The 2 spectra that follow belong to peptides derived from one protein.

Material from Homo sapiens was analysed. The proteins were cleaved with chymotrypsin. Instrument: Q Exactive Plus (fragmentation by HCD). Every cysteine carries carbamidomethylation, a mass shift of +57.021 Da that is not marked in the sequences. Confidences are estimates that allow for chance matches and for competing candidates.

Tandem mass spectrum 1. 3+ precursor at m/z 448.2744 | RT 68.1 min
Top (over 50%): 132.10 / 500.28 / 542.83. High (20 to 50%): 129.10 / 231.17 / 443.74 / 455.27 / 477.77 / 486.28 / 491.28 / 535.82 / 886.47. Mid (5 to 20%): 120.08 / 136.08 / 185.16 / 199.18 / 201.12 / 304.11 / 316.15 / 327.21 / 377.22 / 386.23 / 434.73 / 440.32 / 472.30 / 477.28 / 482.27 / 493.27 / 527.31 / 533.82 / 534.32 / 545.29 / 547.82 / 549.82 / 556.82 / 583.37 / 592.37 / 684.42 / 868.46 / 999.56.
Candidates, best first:
1. RAVQKTSDLIVL | secure
Matched peaks:
  132.10 y1
  231.17 y2
  327.21 b3
  455.27 b4
  583.37 b5
  684.42 b6
  386.23 b7²⁺
  886.47 b8
  443.74 b8²⁺
  999.56 b9
  500.28 b9²⁺
  556.82 b10²⁺
  377.22 b7-H2O²⁺
  868.46 b8-H2O
  434.73 b8-H2O²⁺
  491.28 b9-H2O²⁺
  547.82 b10-H2O²⁺
  304.11 int. TSD
  316.15 int. SDL

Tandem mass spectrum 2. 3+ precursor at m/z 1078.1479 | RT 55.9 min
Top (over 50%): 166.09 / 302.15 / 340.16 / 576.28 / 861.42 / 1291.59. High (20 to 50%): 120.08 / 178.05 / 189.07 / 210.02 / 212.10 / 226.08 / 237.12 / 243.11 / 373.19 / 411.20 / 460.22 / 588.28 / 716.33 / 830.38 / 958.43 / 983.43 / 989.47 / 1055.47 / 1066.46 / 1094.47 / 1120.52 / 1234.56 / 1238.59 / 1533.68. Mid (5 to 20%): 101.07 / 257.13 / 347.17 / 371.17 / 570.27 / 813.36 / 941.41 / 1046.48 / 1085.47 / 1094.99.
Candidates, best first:
1. GMLASQQNQSGPSGNNQNQGNMQREPNQAF | secure
Matched peaks:
  166.09 y1
  237.12 y2
  576.28 y5
  861.42 y7
  989.47 y8
  1120.52 y9
  1234.56 y10
  1291.59 y11
  1533.68 y13
  1094.47 y20²⁺
  189.07 b2
  302.15 b3
  373.19 b4
  460.22 b5
  588.28 b6
  716.33 b7
  830.38 b8
  958.43 b9
  347.17 y3-H2O
  570.27 b6-H2O
  813.36 b8-NH3
  941.41 b9-NH3
  1085.47 b11-NH3
  212.10 int. PN
  243.11 int. QN
  340.16 int. PNQ
  411.20 int. PNQA
  101.07 immonium Q
  120.08 immonium F

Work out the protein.
TAR DNA-binding protein 43 (TARDBP, Q13148).

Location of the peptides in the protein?
RAVQKTSDLIVL (98-109), GMLASQQNQSGPSGNNQNQGNMQREPNQAF (338-367).

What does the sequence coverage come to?
42/414 residues (10%).